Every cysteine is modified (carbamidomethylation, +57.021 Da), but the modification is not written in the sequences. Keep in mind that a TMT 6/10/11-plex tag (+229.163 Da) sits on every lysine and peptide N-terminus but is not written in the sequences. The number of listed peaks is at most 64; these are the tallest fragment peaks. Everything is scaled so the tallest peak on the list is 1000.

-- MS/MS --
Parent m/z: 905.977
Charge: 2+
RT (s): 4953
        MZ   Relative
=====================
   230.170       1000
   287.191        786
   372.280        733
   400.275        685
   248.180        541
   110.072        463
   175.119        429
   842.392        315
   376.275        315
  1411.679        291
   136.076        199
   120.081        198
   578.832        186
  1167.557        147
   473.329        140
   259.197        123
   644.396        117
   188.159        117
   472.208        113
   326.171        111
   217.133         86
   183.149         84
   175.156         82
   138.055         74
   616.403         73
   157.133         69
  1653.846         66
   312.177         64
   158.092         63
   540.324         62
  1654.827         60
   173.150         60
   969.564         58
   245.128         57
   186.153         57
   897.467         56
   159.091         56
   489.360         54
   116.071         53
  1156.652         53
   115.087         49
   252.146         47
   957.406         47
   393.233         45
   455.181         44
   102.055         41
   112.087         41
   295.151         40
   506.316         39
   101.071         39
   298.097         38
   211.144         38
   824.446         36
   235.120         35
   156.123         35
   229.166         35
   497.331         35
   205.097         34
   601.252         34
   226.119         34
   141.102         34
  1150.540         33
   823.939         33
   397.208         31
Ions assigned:
* 230.170 = cleaved tag
* 287.191 = b1
* 372.280 = a2
* 400.275 = b2
* 110.072 = immonium H
* 175.119 = y1
* 842.392 = y7
* 1411.679 = y12
* 120.081 = immonium F
* 1167.557 = y10
* 259.197 = a1
* 644.396 = b4
* 472.208 = y3
* 326.171 = internal-PLD
* 217.133 = internal-PF-CO
* 183.149 = internal-IP-CO
* 616.403 = a4
* 312.177 = y2
* 158.092 = y1-NH3
* 969.564 = b7
* 245.128 = internal-PF
* 897.467 = parent-NH3²⁺
* 455.181 = y3-NH3
* 102.055 = immonium E
* 112.087 = immonium R-NH3
* 295.151 = y2-NH3
* 298.097 = internal-CH
* 211.144 = internal-IP
* 497.331 = b3
* 601.252 = y4
* 1150.540 = y10-NH3
* 397.208 = internal-PLDA
Leading candidate: GIPFPLDAAVECHR (prob. 99%)
Mods: only the fixed ones | Elemental formula: C78[13C]4H128N21[15N]O22S | Explained intensity: 70% | Bond coverage: 9 of 13 | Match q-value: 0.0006 | Source protein: Hemopexin (HPX, Q3SZV7) | Organism: Bos taurus | Measured neutral mass: 1809.939 Da

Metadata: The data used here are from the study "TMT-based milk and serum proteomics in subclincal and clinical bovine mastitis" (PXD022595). Sample: Bos taurus. Experimental condition: material: serum. Proteins were subjected to digestion with trypsin. Measured on Q Exactive.